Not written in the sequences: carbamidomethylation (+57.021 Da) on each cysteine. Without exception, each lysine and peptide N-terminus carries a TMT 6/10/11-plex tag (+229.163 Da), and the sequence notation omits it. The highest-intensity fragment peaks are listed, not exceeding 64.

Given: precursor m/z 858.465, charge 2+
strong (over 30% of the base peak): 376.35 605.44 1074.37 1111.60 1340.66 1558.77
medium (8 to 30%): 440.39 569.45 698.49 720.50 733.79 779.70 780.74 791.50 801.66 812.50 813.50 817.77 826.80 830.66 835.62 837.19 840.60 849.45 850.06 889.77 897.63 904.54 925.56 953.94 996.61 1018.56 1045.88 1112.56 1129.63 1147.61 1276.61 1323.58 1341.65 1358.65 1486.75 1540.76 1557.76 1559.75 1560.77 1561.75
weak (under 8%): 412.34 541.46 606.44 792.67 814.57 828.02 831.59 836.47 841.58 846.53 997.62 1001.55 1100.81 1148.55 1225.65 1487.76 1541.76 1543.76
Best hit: PLEENLADNDK
Probability: 0.99
Modifications: only the fixed ones
Elemental formula: C68[13C]8H124N16[15N]2O26
Theoretical neutral mass: 1714.9143 Da
Share of listed intensity explained: 61%
Species: Mus musculus
Neutral mass: 1714.915 Da
Fragment matches:
- y1, 376.35
- a2, 412.34
- b2, 440.39
- a3, 541.46
- b3, 569.45
- y3, 605.44
- y3 isotope, 606.44
- b4, 698.49
- y4, 720.50
- y5, 791.50
- y5 isotope, 792.67
- b5, 812.50
- b5 isotope, 813.50
- precursor-H2O++, 849.45
- y6, 904.54
- b6, 925.56
- b7, 996.61
- b7 isotope, 997.62
- y7-NH3, 1001.55
- y7, 1018.56
- b8, 1111.60
- b8 isotope, 1112.56
- y8-H2O, 1129.63
- y8, 1147.61
- y8 isotope, 1148.55
- b9, 1225.65
- y9, 1276.61
- b10, 1340.66
- b10 isotope, 1341.65

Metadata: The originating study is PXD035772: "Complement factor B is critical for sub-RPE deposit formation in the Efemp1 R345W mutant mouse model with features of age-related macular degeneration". The sample under study is from Mus musculus. The proteins were cleaved with trypsin. Spectra were recorded on Orbitrap Fusion Lumos using CID fragmentation. Fragments were measured at unit resolution, so match them within 0.5 m/z.